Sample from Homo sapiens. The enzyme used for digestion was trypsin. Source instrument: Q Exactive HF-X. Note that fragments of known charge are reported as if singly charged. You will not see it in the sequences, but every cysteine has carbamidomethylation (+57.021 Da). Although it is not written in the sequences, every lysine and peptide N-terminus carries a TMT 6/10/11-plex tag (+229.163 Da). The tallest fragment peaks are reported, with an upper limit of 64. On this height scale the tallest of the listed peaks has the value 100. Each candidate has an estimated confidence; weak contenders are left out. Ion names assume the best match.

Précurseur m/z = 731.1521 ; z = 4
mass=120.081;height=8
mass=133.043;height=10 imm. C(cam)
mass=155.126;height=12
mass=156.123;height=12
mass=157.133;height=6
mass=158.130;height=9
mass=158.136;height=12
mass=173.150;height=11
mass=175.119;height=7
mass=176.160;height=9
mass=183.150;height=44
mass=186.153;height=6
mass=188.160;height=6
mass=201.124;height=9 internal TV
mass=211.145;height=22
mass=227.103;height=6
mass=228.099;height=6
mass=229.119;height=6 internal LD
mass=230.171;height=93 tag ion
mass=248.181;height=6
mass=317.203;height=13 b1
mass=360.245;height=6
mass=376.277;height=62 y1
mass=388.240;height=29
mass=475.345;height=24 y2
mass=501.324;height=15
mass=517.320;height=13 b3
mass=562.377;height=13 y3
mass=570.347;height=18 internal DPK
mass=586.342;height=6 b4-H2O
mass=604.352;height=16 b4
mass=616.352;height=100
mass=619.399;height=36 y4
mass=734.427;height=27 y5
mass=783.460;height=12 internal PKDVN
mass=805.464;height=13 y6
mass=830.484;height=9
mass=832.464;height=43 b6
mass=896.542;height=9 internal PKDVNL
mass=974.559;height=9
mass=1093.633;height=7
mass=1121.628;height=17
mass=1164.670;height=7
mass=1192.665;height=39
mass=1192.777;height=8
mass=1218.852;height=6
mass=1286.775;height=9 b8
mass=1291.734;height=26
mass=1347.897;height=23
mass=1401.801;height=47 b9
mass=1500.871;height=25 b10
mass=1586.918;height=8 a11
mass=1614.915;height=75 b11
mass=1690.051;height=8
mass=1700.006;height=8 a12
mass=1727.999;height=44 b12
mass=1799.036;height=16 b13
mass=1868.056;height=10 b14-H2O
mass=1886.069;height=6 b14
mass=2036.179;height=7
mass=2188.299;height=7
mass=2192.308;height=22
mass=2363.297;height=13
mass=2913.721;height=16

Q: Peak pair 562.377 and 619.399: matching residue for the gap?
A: Gap of 57.022 observed, consistent with residue mass 57.021 for glycine (G).

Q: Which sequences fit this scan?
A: STVSLDPKDVNLASCAADGSVK
Confidence in the match: confident

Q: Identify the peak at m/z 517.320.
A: The identity of the m/z 517.320 peak is b3: the first 3 residues (STV), charge 1+.

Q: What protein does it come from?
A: U4/U6 small nuclear ribonucleoprotein Prp4 (PRPF4, O43172), residues 285 to 306.

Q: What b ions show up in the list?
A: b1, b3, b4, b6, b8, b9, b10, b11, b12, b13 and b14.

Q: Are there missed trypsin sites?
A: Missed after K8; count 1.